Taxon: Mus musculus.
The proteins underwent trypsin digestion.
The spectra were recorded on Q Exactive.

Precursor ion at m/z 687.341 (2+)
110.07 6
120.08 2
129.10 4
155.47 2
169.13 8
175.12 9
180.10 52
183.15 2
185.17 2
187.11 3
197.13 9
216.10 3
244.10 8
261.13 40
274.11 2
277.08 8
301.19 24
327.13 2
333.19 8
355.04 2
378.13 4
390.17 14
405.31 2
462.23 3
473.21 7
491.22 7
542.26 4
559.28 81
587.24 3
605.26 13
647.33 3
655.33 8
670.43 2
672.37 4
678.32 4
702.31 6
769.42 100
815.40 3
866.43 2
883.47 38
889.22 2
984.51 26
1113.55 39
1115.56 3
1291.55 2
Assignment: LM[Oxidation]ETNPIPEASR [very strong]
Mods: oxidation on M2; Molecular formula: C57H96N16O21S; Calculated mass: 1372.6657 Da; Matched intensity: 75%; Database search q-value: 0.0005; Taxon: Mus musculus; Residues the ladder does not order: L1-M2, A10-S11
Ion assignments:
110.07 6 unassigned
120.08 2 unassigned
129.10 4 unassigned
155.47 2 unassigned
169.13 8 unassigned
175.12 9 y_1
180.10 52 unassigned
183.15 2 unassigned
185.17 2 unassigned
187.11 3 unassigned
197.13 9 b_2-CH4SO
216.10 3 internal TN
244.10 8 unassigned
261.13 40 b_2
274.11 2 unassigned
277.08 8 internal M[Oxidation]E
301.19 24 unassigned
327.13 2 unassigned
333.19 8 y_3
355.04 2 unassigned
378.13 4 internal M[Oxidation]ET
390.17 14 b_3
405.31 2 unassigned
462.23 3 y_4
473.21 7 b_4-H2O
491.22 7 b_4
542.26 4 y_5-NH3
559.28 81 y_5
587.24 3 b_5-H2O
605.26 13 b_5
647.33 3 unassigned
655.33 8 unassigned
670.43 2 unassigned
672.37 4 y_6
678.32 4 unassigned
702.31 6 b_6
769.42 100 y_7
815.40 3 b_7
866.43 2 y_8-NH3
883.47 38 y_8
889.22 2 unassigned
984.51 26 y_9
1113.55 39 y_10
1115.56 3 unassigned
1291.55 2 unassigned